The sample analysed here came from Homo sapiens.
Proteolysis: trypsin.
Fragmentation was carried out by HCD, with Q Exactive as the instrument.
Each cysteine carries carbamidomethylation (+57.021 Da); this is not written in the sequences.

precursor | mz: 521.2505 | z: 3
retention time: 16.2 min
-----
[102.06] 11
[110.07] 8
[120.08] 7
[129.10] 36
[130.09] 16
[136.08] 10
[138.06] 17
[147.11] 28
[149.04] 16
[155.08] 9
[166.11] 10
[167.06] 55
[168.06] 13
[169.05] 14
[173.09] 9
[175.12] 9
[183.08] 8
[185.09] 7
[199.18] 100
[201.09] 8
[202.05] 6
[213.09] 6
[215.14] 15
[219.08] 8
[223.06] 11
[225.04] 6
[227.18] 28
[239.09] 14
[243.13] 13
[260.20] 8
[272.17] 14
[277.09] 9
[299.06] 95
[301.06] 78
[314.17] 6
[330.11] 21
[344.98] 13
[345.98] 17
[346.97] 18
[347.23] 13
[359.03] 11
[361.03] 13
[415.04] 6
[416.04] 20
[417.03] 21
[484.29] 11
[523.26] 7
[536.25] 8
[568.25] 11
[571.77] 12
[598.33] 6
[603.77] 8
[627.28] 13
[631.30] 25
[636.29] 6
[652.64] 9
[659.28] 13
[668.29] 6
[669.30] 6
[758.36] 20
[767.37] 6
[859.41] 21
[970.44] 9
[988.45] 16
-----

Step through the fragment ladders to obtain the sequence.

For the precursor at m/z 521.2505 in charge state 3+, the neutral mass is 1560.730 Da.

y ladder (C-terminus first), start = water + proton (19.018):
y1 147.11: +128.09 = K
y2 260.20: +113.09 = L/I
y3 347.23: +87.03 = S
y4 484.29: +137.06 = H
y5 598.33: +114.04 = N
y6 758.36: +160.03 = C(+57.02)
y7 859.41: +101.05 = T
y8 988.45: +129.04 = E
Between the last y ion and the whole peptide (MH+): 573.29 = a gap that this step does not resolve

Putting the steps together: [573.29 Da]ETCNHSLK. This is not a full sequence. Leu and Ile weigh the same, so both are written L.

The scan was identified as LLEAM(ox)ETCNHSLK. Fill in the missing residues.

573.29 = LLEAM(ox) (calculated 573.283)
Its calculated mass is 1560.728 Da, and the precursor gives 1560.730.

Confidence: 99%
Marked peaks: imm(E) at 102.06; imm(H) at 110.07; y(1)-H2O at 129.10; y(1)-NH3 at 130.09; y(1) at 147.11; a(2) at 199.18; b(2) at 227.18; y(2) at 260.20; internal-LEA at 314.17; y(3) at 347.23; y(4) at 484.29; y(9)-CH4SO++ at 536.25; y(9)++ at 568.25; y(10)-CH4SO++ at 571.77; y(5) at 598.33; y(10)++ at 603.77; y(11)-CH4SO++ at 636.29; y(11)-H2O++ at 659.28; y(11)++ at 668.29; y(6) at 758.36; y(7) at 859.41; y(8)-H2O at 970.44; y(8) at 988.45